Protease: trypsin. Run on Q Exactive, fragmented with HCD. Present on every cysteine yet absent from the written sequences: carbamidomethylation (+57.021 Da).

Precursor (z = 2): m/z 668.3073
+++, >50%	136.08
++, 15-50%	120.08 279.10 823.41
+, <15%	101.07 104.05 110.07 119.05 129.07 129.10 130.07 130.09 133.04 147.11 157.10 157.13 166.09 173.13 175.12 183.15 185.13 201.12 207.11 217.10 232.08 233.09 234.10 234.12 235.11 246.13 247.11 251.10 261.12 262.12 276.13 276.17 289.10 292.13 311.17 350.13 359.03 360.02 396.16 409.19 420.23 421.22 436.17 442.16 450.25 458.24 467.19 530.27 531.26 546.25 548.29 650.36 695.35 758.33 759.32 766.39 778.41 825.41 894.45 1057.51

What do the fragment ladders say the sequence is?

The neutral mass calculated from the precursor m/z 668.3073 and charge 2+ is 1334.600 Da.

The y series is read from the C-terminus and starts from water plus a proton (19.018):
y1 147.11: +128.09 = K
y3 420.23: +273.12 = a gap that may be C(+57.02) + L/I, or S + W (this step gives no order)
y4 548.29: +128.06 = Q
y5 695.35: +147.06 = F
y6 766.39: +71.04 = A
y7 823.41: +57.02 = G
y8 894.45: +71.04 = A
y9 1057.51: +163.06 = Y
Remainder from the last y ion to MH+: 278.10 = a gap that may be D + Y, or F + M (this step gives no order)

From a start of one proton (1.007), the b ions read from the N-terminal end:
b2 279.10: +278.09 = a gap that may be D + Y, or F + M, or M + M(+15.99) (this step gives no order)
b3 442.16: +163.06 = Y

These steps get as far as <gap 278.09>YAGAFQ<gap 273.12>K, leaving the gaps open.

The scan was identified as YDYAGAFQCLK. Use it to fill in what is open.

278.09 = YD (calculated 278.090)
273.12 = C[+57.0215]L (calculated 273.115)
Its calculated mass is 1334.597 Da, and the precursor gives 1334.600.

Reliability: secure
Ion assignments: imm Q (101.07), imm F (120.08), internal-AG (129.07), y1-H2O+ (129.10), y1-NH3+ (130.09), imm C(cam) (133.04), imm Y (136.08), y1+ (147.11), internal-YA-CO (207.11), internal-YA (235.11), a2+ (251.10), internal-FQ (276.13), b2+ (279.10), internal-QC (289.10), internal-YAG (292.13), internal-DYA (350.13), y3+ (420.23), internal-FQC (436.17), b3+ (442.16), y4-H2O+ (530.27), y4-NH3+ (531.26), y4+ (548.29), y5+ (695.35), y6+ (766.39), y7+ (823.41), y8+ (894.45), y9+ (1057.51)